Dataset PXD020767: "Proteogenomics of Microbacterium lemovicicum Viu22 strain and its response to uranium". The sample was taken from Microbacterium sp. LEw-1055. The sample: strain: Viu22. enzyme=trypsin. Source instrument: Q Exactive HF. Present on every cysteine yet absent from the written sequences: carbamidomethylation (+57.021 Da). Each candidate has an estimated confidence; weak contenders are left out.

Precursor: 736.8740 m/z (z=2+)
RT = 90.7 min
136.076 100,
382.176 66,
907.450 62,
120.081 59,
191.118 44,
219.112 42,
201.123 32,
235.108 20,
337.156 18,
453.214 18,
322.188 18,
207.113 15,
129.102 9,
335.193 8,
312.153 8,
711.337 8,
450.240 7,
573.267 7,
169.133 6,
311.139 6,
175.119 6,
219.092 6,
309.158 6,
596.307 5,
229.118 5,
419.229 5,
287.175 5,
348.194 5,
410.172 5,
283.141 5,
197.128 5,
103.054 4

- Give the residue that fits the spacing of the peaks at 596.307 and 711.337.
  A difference of 115.030 is observed; it matches aspartate (D), residue mass 115.027.

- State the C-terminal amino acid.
  It is lysine (K).

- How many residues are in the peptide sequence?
  Residues: 13.

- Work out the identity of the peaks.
  335.193 is y(3) | 596.307 is y(5) | 711.337 is y(6) | 907.450 is y(8) | 219.112 is b(2) | 382.176 is b(3) | 453.214 is b(4) | 129.102 is y(1)-H2O | 191.118 is a(2) | 169.133 is PV-CO internal | 197.128 is PV internal | 207.113 is YA-CO internal | 235.108 is YA internal | 311.139 is FY internal | 348.194 is YAL internal | 573.267 is PVDNF internal | 120.081 is imm. F | 136.076 is imm. Y

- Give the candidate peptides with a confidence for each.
  AFYALPVDNFSTK
Estimated probability: 99%

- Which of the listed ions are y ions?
  y3, y5, y6 and y8.

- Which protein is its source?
  DNA polymerase I (polA, A0A147F3P8, Microbacterium testaceum), residues 21 to 33.

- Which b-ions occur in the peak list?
  b2, b3 and b4.

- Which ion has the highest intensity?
  The ion imm. Y accounts for m/z 136.076: the immonium ion of tyrosine.